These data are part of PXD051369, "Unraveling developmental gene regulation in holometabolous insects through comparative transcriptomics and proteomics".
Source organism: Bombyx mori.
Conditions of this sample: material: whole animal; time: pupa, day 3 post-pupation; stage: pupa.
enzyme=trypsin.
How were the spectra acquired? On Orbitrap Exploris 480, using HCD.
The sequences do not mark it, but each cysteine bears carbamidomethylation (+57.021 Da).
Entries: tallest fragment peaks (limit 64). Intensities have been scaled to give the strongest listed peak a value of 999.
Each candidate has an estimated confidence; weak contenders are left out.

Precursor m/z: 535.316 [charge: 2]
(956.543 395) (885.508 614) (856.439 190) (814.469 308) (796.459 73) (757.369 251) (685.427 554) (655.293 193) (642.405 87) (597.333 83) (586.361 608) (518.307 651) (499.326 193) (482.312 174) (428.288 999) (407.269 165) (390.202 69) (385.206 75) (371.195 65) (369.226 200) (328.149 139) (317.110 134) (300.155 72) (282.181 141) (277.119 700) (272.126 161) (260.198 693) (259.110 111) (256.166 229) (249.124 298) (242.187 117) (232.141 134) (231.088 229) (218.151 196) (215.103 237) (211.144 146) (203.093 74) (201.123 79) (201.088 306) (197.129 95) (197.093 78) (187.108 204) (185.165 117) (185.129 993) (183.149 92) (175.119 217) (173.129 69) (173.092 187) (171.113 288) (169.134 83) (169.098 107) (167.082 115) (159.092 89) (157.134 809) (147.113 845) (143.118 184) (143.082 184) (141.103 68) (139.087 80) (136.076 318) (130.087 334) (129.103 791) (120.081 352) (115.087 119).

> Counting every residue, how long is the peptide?
The peptide has 11 residues.

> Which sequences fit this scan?
IAAEVSAPLAK
Est. probability: 99%

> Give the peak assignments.
int. AA-CO 115.087; y1-H2O 129.103; y1-NH3 130.087; int. AP-CO 141.103; int. AA 143.082; y1 147.113; a2 157.134; int. AP 169.098; int. AE-CO 173.092; int. PL-CO 183.149; b2 185.129; int. VS 187.108; int. AE 201.088; y2-NH3 201.123; int. PL 211.144; y2 218.151; b3 256.166; int. AAE 272.126; int. APL 282.181; int. AEV 300.155; int. AAEV 371.195; b4 385.206; y4 428.288; y5 499.326; y6 586.361; y7 685.427; y8-H2O 796.459; y8 814.469; y9 885.508; y10 956.543